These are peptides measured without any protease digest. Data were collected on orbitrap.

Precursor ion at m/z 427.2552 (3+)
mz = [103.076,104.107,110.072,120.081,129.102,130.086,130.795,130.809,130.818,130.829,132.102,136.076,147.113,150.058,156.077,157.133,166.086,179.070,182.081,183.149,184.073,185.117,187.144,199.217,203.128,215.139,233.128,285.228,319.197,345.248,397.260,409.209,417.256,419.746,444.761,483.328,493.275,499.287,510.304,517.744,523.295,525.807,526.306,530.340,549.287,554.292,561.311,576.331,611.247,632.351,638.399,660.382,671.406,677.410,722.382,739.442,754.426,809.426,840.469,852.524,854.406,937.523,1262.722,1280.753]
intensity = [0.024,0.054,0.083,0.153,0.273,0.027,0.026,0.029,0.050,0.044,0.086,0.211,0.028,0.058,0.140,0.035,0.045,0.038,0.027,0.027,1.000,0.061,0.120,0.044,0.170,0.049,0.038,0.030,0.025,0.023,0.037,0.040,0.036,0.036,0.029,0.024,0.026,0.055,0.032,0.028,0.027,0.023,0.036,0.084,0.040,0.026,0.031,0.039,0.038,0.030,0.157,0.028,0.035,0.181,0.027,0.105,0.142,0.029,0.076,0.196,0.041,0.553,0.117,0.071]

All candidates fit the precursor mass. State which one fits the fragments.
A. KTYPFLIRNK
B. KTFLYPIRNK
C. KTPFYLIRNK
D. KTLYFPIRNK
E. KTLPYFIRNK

KTLPYFIRNK, listed as E. Ion types: b and y; matched: 6 for A, 6 for B, 6 for C, 7 for D and 9 for E.

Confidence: firm, 99%
Annotated peaks:
120.081,F immonium
129.102,y1-H2O
130.086,y1-NH3
136.076,Y immonium
147.113,y1
417.256,y3
510.304,b8 2+
525.807,y8 2+
530.340,y4
576.331,y9 2+
660.382,y5-NH3
677.410,y5
840.469,y6
937.523,y7